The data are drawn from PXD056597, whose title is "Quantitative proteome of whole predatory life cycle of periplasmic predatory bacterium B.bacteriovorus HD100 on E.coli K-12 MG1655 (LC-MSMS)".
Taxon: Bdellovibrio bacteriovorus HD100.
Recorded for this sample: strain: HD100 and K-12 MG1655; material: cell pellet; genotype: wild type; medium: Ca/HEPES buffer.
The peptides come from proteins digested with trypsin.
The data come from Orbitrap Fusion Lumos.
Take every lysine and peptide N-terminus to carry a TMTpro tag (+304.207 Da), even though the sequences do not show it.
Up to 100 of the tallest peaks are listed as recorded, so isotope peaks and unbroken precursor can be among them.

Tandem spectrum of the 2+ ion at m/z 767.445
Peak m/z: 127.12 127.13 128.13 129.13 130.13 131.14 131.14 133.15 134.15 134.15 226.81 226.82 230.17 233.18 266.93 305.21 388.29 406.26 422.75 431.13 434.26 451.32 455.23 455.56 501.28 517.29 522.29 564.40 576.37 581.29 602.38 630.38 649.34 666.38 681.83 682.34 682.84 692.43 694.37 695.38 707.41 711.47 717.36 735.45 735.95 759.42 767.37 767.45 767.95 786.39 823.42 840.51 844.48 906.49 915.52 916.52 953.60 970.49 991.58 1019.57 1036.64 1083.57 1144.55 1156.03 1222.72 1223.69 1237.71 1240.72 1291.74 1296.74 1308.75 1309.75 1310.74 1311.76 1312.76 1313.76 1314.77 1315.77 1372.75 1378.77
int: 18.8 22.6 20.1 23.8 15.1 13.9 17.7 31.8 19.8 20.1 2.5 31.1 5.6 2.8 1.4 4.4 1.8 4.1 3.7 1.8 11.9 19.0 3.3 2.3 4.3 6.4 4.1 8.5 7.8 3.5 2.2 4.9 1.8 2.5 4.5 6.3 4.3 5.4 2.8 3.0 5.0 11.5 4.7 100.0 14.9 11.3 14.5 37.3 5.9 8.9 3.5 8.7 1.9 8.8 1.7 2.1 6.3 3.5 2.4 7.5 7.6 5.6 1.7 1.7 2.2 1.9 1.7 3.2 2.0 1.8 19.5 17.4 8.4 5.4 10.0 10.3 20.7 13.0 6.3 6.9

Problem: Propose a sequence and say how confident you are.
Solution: EM(ox)IEFLK, probability 99%

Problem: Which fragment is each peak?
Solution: 451.32 y1, 564.40 y2, 711.47 y3, 840.51 y4, 953.60 y5, 434.26 b1, 581.29 b2, 694.37 b3, 823.42 b4, 970.49 b5, 1083.57 b6, 1036.64 y6-CH4SO, 517.29 b2-CH4SO, 630.38 b3-CH4SO, 759.42 b4-CH4SO, 906.49 b5-CH4SO, 1019.57 b6-CH4SO, 406.26 a1, 666.38 a3, 735.45 precursor-CH4SO++, 767.45 precursor++, 305.21 tag ion, 127.12 tag reporter, 127.13 tag reporter, 128.13 tag reporter, 129.13 tag reporter, 130.13 tag reporter, 131.14 tag reporter, 131.14 tag reporter, 133.15 tag reporter, 134.15 tag reporter, 134.15 tag reporter, 735.95 precursor-CH4SO++ isotope, 767.95 precursor++ isotope